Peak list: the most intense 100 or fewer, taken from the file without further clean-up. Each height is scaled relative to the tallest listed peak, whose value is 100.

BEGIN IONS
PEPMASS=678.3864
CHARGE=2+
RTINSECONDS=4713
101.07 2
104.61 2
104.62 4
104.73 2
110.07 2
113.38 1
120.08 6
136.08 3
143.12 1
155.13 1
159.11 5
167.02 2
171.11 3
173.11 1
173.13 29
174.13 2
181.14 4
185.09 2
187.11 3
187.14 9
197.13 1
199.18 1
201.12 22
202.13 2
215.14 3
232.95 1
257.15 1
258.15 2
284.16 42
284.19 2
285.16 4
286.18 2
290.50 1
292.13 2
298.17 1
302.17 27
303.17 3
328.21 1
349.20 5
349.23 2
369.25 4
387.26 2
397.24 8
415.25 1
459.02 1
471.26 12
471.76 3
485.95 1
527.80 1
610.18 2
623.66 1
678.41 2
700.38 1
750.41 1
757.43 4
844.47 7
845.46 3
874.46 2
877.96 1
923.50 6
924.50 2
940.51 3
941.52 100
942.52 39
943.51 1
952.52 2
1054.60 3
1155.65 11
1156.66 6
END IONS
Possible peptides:
1. TVTIPSGSTLAFR(+6.02) | 99%
Formula: C54[13C]6H100N16O19; Calculated monoisotopic mass: 1354.7552 Da; Share of listed intensity explained: 82%; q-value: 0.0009; Taxon: Homo sapiens; Order not shown by the fragments: T1-V2, G7-A11
Peak identities:
120.08  F immonium
173.13  a_2
174.13  a_2+i
181.14  y_1
185.09  int PS
187.14  int TI-CO
197.13  int TI-H2O
201.12  b_2
202.13  b_2+i
215.14  int TI
284.16  b_3-H2O
285.16  b_3-H2O+i
286.18  int TLA
302.17  b_3
303.17  b_3+i
328.21  y_2
387.26  a_4
397.24  b_4-H2O
415.25  b_4
471.26  y_9²⁺
471.76  y_9²⁺+i
527.80  y_10²⁺
757.43  y_7
844.47  y_8
923.50  y_9-H2O
924.50  y_9-H2O+i
941.52  y_9
942.52  y_9+i
1054.60  y_10
1155.65  y_11
1156.66  y_11+i

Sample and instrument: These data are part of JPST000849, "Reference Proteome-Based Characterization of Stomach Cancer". Species of origin: Homo sapiens. Sample details: strain: SNU-1; material: cells; health: stomach cancer; fraction: fraction 7. The peptides come from proteins digested with trypsin. Precursors were fragmented using HCD; instrument: Q Exactive.